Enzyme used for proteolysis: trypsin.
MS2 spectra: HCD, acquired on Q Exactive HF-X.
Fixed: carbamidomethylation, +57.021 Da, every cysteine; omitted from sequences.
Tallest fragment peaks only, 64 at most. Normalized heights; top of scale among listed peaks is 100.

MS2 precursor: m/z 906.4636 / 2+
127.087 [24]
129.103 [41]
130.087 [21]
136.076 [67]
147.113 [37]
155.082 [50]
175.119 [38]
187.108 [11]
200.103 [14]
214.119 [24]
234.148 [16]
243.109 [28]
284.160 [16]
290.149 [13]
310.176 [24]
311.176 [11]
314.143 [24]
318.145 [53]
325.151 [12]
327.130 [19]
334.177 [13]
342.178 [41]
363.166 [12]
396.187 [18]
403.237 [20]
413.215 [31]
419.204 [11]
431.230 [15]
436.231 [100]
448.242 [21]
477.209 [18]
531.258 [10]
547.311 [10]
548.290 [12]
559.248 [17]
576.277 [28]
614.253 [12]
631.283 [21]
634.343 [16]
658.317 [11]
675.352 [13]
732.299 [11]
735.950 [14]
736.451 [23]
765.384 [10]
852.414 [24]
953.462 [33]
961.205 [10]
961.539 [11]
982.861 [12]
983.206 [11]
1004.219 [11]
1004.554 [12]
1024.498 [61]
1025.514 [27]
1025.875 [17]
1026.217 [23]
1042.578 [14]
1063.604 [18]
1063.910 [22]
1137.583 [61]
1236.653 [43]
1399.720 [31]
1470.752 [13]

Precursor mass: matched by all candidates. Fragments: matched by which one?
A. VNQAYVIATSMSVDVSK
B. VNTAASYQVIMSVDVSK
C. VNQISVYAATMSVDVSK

(A)
Ion matches (b and y): 18 for A, 7 for B and 9 for C.

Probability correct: 0.99
Fragment assignments:
129.103,y1-H2O
130.087,y1-NH3
136.076,imm(Y)
147.113,y1
187.108,internal-SV
200.103,internal-QA
214.119,b2
234.148,y2
243.109,internal-NQ
325.151,b3-NH3
334.177,internal-AYV
342.178,b3
363.166,internal-QAY
396.187,b4-NH3
413.215,b4
448.242,y4
477.209,internal-NQAY
547.311,y5
559.248,b5-NH3
576.277,b5
634.343,y6
658.317,b6-NH3
675.352,b6
765.384,y7
852.414,y8
953.462,y9
1024.498,y10
1137.583,y11
1236.653,y12
1399.720,y13
1470.752,y14